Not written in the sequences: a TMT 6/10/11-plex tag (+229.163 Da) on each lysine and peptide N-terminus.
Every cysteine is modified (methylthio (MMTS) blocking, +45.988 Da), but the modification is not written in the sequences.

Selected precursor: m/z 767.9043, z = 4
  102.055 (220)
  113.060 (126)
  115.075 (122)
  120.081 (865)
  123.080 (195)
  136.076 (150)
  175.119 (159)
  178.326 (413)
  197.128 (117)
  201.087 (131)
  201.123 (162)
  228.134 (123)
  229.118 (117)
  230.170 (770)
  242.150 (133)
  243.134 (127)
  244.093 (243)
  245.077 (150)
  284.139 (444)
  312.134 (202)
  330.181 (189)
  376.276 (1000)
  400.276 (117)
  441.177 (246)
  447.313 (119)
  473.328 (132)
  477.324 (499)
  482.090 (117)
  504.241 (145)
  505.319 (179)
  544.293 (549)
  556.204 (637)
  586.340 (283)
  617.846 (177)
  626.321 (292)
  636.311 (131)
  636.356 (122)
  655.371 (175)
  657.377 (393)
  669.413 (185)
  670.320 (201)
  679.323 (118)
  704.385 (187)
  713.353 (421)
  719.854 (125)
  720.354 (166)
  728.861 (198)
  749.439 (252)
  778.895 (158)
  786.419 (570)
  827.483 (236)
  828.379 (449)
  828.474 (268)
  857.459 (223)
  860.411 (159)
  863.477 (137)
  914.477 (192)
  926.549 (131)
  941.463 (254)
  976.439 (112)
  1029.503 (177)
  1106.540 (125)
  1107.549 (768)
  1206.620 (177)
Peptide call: AQDIEAGDGTTSVVIIAGSLLDSCTK (0.90)
Modified residues: only the fixed ones; Chemical formula: C124[13C]8H224N30[15N]2O46S2; Theoretical neutral mass: 3067.5823 Da; Precursor error: +1.9 ppm; Share of listed intensity explained: 40%; Bond coverage: 12 of 25; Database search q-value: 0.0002; Neutral mass: 3067.588 Da
Assigned peaks: y1 = 376.276; cleaved tag = 230.170; b5 = 786.419; b3 = 544.293; y2 = 477.324; y5 = 828.379; y4 = 713.353; b4 = 657.377; y3 = 626.321; y6 = 941.463; int(AGD) = 244.093; b6 = 857.459; E immonium = 102.055; b7 = 914.477; b8 = 1029.503; y22^2 = 1206.620; int(IAG) = 242.150

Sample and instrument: Biological source: Mus musculus. Conditions of this sample: strain: C57BL/6J; material: quadriceps muscle; extract: TiO2 phosphopeptide enrichment (acetyl-lysine flow-through); sex: male; mixed groups: young, aged, aged + Corylin, pooled reference. The proteins were cleaved with trypsin. Spectra were acquired on Orbitrap Fusion Lumos.